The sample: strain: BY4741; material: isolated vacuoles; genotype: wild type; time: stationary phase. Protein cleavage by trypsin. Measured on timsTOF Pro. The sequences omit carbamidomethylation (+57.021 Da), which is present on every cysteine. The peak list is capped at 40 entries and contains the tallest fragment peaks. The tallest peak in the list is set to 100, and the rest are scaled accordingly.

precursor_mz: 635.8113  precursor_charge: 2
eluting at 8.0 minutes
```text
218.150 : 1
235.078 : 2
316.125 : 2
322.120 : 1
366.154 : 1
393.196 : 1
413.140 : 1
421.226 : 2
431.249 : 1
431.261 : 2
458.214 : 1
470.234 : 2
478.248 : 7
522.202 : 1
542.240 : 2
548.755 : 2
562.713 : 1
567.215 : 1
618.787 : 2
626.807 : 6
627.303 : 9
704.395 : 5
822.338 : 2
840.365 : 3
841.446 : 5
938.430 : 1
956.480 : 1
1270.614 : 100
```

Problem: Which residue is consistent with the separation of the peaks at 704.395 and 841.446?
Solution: A residue mass of 137.059, that of histidine (H), matches the observed gap of 137.051.

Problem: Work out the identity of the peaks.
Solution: 218.150 y2, 431.261 y4, 704.395 y7, 841.446 y8, 421.226 y8²⁺, 478.248 y9²⁺, 316.125 b2, 840.365 b7, 413.140 b3-NH3, 822.338 b7-H2O, 626.807 precursor-H2O²⁺, 627.303 precursor-NH3²⁺, 1270.614 precursor

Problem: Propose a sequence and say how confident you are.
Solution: WENHSSVVNAK (confidence 99%)

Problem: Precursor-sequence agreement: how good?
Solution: The theoretical m/z is 635.8124, which gives an error of -1.7 ppm.

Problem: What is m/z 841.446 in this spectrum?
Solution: The peak at m/z 841.446 belongs to y8, i.e. the last 8 residues (HSSVVNAK), charge 1+.